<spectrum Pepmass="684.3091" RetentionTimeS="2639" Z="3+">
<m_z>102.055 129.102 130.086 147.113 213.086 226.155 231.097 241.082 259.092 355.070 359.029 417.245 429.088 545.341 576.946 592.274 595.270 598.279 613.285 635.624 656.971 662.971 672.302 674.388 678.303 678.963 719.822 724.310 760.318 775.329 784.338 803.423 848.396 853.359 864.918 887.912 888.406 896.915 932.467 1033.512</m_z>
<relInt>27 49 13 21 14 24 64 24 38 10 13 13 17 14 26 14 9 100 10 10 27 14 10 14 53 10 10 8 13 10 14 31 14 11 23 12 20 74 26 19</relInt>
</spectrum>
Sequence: EEPKEEEM(ox)TEEEKAAQK (99%)
Modified residues: oxidation on M8
Calculated monoisotopic mass: 2049.9048 Da
Matched intensity: 84%
Protein: Transcription elongation regulator 1 (TCERG1, O14776)
Location: 504-520
Stretches of unproven order: E6-M8, A15-Q16
Peaks accounted for:
* 147.113 = y1
* 417.245 = y4
* 545.341 = y5
* 674.388 = y6
* 803.423 = y7
* 932.467 = y8
* 1033.512 = y9
* 719.822 = y12++
* 784.338 = y13++
* 848.396 = y14++
* 896.915 = y15++
* 598.279 = y15+++
* 259.092 = b2
* 613.285 = b5
* 853.359 = b14++
* 129.102 = y1-H2O
* 130.086 = y1-NH3
* 775.329 = y13-H2O++
* 864.918 = y15-CH4SO++
* 887.912 = y15-H2O++
* 888.406 = y15-NH3++
* 241.082 = b2-H2O
* 595.270 = b5-H2O
* 724.310 = b6-H2O
* 102.055 = a1
* 231.097 = a2
* 662.971 = parent-CH4SO+++
* 678.303 = parent-H2O+++
* 226.155 = internal PK
* 760.318 = internal PKEEEM(ox)

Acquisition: Origin (species): Homo sapiens. Protease for the digest: trypsin. The peptide ions were fragmented by HCD.